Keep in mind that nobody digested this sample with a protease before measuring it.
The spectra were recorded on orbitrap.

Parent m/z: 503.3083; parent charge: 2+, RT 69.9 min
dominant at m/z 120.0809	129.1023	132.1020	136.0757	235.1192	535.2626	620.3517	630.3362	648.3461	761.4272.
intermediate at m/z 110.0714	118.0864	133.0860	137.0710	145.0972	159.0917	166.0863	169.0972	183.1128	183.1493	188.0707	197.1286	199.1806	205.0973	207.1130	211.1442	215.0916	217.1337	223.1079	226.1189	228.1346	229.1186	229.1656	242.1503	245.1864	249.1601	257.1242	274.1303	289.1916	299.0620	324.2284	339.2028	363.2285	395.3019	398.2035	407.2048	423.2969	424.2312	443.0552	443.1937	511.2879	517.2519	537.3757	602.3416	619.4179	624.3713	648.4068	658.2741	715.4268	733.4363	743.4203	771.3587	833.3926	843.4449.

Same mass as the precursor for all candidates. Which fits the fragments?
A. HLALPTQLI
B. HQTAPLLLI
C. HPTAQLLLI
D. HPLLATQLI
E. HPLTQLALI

The answer is C.

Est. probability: 95%
Annotated peaks:
imm H 110.0714
y1 132.1020
b2 235.1192
y2 245.1864
internal PTAQ 398.2035
b4 407.2048
internal PTAQL 511.2879
b5-18 517.2519
b5 535.2626
a6 620.3517
internal PTAQLL 624.3713
b6-18 630.3362
b6 648.3461
a7 733.4363
b7-18 743.4203
b7 761.4272